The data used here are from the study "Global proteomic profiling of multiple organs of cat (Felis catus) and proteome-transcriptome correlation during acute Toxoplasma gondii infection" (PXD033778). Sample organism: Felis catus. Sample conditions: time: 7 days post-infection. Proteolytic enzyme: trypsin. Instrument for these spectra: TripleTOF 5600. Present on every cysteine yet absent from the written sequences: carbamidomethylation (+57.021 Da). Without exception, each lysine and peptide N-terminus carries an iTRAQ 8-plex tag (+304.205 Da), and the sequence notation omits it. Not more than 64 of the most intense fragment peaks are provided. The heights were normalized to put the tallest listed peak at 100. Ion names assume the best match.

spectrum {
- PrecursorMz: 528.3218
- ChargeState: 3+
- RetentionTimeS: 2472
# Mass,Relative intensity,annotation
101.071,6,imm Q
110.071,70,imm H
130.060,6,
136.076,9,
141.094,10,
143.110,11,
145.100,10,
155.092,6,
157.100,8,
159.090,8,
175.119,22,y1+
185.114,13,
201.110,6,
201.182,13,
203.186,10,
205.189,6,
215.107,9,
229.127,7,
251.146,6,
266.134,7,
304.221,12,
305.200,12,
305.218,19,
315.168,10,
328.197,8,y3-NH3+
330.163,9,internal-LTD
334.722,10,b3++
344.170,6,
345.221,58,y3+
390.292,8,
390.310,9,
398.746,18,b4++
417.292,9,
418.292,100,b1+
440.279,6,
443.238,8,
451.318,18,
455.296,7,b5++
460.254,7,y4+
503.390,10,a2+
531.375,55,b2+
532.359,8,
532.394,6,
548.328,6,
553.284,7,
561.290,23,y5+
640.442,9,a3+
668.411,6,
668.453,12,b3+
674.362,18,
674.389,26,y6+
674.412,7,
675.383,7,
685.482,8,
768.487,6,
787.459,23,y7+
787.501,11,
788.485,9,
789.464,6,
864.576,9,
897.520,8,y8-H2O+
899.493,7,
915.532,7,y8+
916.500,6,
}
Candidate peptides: {"LIHQLLTDIGR": "99%"}
Mods: only the fixed ones
Explained intensity: 56%
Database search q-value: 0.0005
From protein: Serine/threonine-protein kinase mTOR (MTOR, A0ABI8AKT5)
Observed mass: 1581.944 Da
Order not fixed by the main ion series: I9-G10